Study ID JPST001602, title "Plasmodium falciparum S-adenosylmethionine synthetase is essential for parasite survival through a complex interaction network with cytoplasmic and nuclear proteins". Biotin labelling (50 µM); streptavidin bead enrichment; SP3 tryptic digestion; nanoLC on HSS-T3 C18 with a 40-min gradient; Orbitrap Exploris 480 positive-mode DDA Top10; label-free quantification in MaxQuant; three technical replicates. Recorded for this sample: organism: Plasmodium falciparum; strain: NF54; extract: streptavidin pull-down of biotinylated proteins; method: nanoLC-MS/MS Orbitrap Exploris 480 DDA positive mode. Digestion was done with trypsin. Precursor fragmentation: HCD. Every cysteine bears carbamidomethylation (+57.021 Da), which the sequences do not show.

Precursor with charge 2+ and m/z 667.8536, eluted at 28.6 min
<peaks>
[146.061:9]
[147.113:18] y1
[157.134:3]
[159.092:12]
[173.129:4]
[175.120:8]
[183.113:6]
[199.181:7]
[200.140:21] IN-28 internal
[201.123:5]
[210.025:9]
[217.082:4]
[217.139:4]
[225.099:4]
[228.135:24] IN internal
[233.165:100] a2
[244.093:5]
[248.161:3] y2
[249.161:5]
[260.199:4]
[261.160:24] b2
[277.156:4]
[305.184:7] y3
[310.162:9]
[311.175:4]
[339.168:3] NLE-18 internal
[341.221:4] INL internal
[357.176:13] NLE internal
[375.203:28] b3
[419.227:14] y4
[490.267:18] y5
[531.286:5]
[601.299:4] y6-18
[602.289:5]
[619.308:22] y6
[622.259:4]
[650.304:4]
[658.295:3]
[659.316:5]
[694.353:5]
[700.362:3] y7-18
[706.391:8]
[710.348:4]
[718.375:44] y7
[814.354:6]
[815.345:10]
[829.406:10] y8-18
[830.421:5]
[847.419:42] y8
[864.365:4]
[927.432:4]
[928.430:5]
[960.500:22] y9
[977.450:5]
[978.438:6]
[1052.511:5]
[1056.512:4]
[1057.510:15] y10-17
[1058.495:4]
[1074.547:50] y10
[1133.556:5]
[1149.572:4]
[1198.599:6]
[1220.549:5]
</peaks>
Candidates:
* FINLEVEANGTK (firm)
Modified residues: none
Elemental formula: C59H95N15O20
Precursor mass error: +3.6 ppm
Bond coverage: 10 of 11
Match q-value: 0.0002
Residues the ladder does not order: F1-I2